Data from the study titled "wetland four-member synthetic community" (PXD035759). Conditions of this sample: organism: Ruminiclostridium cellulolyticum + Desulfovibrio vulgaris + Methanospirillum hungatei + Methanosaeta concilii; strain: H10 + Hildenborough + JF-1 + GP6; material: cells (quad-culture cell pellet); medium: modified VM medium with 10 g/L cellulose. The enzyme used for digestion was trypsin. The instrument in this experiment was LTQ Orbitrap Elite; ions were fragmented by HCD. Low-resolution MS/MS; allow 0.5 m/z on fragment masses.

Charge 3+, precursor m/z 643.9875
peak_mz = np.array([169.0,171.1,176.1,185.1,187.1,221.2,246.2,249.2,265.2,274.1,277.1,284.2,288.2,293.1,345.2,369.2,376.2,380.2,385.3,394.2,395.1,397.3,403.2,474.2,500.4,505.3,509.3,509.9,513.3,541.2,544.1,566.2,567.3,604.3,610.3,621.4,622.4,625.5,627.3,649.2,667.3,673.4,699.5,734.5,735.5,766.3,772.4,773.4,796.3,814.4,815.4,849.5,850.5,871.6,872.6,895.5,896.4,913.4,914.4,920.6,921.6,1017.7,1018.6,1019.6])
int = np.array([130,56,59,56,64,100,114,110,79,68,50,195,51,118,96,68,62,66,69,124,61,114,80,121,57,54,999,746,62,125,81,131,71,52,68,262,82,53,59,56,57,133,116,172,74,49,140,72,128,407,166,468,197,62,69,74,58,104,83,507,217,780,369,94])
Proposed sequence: FTYESADVPADLFEVVK
ID confidence: confident, 99%
Modifications: none
Theoretical neutral mass: 1928.9408 Da
Precursor error: -0.0 ppm
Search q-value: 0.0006
Protein: Polyribonucleotide nucleotidyltransferase (pnp, B8I2R5)
Observed mass: 1928.941 Da
Interpreted peaks: a2 = 221.2, y2 = 246.2, b2 = 249.2, y3 = 345.2, b3-H2O = 394.2, y9-H2O++ = 500.4, y9++ = 509.3, a4 = 513.3, b4 = 541.2, y5-NH3 = 604.3, b5-H2O = 610.3, y5 = 621.4, y5 isotope = 622.4, b6 = 699.5, y6 = 734.5, y6 isotope = 735.5, b7-H2O = 796.3, b7 = 814.4, b7 isotope = 815.4, y7 = 849.5, y7 isotope = 850.5, b8-H2O = 895.5, b8 = 913.4, y8 = 920.6, y8 isotope = 921.6, y9 = 1017.7, y9 isotope = 1018.6